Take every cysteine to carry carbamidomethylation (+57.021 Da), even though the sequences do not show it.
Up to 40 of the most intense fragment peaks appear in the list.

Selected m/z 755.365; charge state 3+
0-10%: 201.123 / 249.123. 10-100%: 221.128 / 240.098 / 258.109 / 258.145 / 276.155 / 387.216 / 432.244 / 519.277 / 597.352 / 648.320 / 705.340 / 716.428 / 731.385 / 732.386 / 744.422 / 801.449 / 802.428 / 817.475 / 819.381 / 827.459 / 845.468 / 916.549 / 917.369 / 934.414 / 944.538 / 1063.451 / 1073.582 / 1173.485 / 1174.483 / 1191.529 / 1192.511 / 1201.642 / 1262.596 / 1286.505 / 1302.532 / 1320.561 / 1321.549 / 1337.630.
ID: VMRPLFTVEQEDNGESGVEK (0.99)
Chemical formula: C96H154N26O35S | Theoretical neutral mass: 2263.0791 Da | Bond coverage: 14 of 19 | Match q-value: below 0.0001 | Order taken from the database: V1-R3, P4-L5, G17-V18, E19-K20
Peak annotations: 276.155 [y2], 432.244 [y4], 519.277 [y5], 648.320 [y6], 705.340 [y7], 819.381 [y8], 934.414 [y9], 1063.451 [y10], 1320.561 [y12], 387.216 [b3], 597.352 [b5], 744.422 [b6], 845.468 [b7], 944.538 [b8], 1073.582 [b9], 1201.642 [b10], 258.145 [y2-H2O], 1173.485 [y11-H2O], 1174.483 [y11-NH3], 1302.532 [y12-H2O], 827.459 [b7-H2O], 716.428 [a6], 817.475 [a7], 916.549 [a8], 201.123 [TV internal], 221.128 [FT-CO internal], 240.098 [EQ-H2O internal], 249.123 [FT internal], 258.109 [EQ internal]

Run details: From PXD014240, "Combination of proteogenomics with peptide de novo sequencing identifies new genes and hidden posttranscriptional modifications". The biological material was derived from Sordaria macrospora. Sample details: strain: R19027 (wild type); genotype: wild type; genome: PRJNA391581; material: mycelium; time: 7 days; medium: BMM liquid medium; method: trypsin digestion, pH 8. Digestion was done with trypsin.